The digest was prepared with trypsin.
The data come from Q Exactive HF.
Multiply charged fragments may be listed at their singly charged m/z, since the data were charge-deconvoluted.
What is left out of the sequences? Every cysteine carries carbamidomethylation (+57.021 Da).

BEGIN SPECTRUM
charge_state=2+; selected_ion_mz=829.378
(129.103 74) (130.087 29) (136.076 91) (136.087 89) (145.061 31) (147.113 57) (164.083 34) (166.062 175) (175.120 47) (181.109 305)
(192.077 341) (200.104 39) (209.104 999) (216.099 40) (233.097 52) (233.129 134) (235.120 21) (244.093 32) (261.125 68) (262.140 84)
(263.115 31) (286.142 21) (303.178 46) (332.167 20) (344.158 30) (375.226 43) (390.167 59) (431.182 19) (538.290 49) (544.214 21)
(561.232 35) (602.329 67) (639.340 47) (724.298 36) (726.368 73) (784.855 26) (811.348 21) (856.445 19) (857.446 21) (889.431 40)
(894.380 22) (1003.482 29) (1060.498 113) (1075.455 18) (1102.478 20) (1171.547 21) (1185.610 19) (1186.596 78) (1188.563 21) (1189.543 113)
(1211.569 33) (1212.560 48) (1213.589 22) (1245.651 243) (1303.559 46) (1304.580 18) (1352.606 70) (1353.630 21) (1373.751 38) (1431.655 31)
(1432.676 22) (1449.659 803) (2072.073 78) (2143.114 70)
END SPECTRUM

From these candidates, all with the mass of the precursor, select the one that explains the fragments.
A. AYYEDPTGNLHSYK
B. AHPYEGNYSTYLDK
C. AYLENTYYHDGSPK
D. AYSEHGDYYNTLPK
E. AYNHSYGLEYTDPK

Option B: AHPYEGNYSTYLDK. Matched b and y ions stand at 1 for A, 13 for B, 1 for C, 1 for D and 1 for E.

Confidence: 0.99
Annotation:
147.113: y_1
262.140: y_2
375.226: y_3
538.290: y_4
639.340: y_5
726.368: y_6
889.431: y_7
1003.482: y_8
1060.498: y_9
1189.543: y_10
1352.606: y_11
1449.659: y_12
209.104: b_2
129.103: y_1-H2O
130.087: y_1-NH3
1431.655: y_12-H2O
784.855: y_13-H2O++
181.109: a_2
233.129: int(PY-CO)
235.120: int(HP)
261.125: int(PY)
390.167: int(PYE)
561.232: int(PYEGN)
724.298: int(PYEGNY)
136.076: immonium Y